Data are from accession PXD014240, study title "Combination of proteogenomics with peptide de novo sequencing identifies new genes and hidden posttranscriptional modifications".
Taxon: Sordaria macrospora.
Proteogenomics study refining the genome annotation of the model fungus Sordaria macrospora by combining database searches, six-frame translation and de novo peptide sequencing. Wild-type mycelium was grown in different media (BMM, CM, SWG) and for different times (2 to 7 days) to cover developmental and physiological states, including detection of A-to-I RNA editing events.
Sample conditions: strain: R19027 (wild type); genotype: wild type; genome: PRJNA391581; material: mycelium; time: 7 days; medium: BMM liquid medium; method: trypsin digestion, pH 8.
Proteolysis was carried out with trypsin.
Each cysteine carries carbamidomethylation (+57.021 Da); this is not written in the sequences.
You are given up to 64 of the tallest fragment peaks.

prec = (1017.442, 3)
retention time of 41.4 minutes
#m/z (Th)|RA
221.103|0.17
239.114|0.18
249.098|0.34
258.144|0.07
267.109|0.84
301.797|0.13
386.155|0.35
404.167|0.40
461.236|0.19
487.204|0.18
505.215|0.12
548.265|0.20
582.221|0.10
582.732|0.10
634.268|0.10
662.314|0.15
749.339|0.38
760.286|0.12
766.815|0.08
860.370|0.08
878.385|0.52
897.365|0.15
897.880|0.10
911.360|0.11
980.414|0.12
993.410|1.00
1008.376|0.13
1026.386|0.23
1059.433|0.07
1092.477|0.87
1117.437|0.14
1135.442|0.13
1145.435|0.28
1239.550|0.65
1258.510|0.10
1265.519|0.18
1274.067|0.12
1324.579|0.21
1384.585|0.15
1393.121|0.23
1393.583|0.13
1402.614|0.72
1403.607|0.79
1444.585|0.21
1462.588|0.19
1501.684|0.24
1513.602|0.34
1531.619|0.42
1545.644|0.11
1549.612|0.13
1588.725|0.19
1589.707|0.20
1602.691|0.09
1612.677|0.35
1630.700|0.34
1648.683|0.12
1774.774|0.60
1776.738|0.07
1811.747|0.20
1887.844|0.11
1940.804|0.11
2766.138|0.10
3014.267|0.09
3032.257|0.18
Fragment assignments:
239.11  a2
249.10  b2-18
258.14  y2-18
267.11  b2
386.16  b3-18
404.17  b3
461.24  y4
487.20  b4-18
505.22  b4
548.27  y5
582.22  b10^2
634.27  b5-18
662.31  y6
749.34  y7
860.37  y8-18
878.39  y8
897.37  b16-18^2
911.36  b8
993.41  y9
1008.38  b9-18
1026.39  b9
1092.48  y10
1145.44  b10-18
1239.55  y11
1258.51  b11-18
1384.59  y12-18
1402.61  y12
1403.61  y12 M+1
1444.59  b13-18
1462.59  b13
1501.68  y13
1531.62  b14-18
1549.61  b14
1588.73  y14
1630.70  b15-18
1648.68  b15
1774.77  y16
1811.75  b16
1887.84  y17
1940.80  b17-18
2766.14  y25-18
Candidates, best first:
1. EHHTFGSDDHLGESVYFVDESNSGQEK: 99%
Modified residues: none; Molecular formula: C130H184N36O50; Theoretical neutral mass: 3049.2962 Da; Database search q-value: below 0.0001; Organism: Sordaria macrospora; Precursor neutral mass: 3049.304 Da; Order not shown by the fragments: E1-H2, F5-D8, G12-E13, G24-K27